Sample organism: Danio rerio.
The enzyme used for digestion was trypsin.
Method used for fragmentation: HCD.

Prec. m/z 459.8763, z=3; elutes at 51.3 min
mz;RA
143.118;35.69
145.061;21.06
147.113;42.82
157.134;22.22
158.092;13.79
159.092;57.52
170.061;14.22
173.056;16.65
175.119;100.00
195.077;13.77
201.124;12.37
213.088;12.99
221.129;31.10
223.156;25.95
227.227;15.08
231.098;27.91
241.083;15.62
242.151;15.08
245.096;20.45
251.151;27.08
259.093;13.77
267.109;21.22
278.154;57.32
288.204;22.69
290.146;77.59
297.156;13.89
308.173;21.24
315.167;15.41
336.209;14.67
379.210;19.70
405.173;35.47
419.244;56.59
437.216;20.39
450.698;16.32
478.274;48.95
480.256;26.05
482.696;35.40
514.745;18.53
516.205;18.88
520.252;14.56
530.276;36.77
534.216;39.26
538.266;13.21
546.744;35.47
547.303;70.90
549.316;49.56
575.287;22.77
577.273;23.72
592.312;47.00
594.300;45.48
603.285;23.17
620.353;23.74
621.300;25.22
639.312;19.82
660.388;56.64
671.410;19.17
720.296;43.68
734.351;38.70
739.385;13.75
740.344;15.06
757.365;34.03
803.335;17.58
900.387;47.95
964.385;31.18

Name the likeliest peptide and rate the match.
#1 DGIKPM[Oxidation]WEDDR	very strong

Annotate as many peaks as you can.
145.061 a(2); 158.092 y(1)-NH3; 159.092 immonium W; 173.056 b(2); 175.119 y(1); 290.146 y(2); 405.173 y(3); 450.698 y(7)-CH4SO++; 482.696 y(7)++; 514.745 y(8)-CH4SO++; 516.205 y(4)-H2O; 534.216 y(4); 546.744 y(8)++; 603.285 y(9)++; 720.296 y(5); 803.335 y(6)-CH4SO; 900.387 y(7)-CH4SO; 964.385 y(7)

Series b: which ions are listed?
b2.

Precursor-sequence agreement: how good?
Calc. m/z 459.8750, error +2.9 ppm.

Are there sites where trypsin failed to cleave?
Missed sites: 0.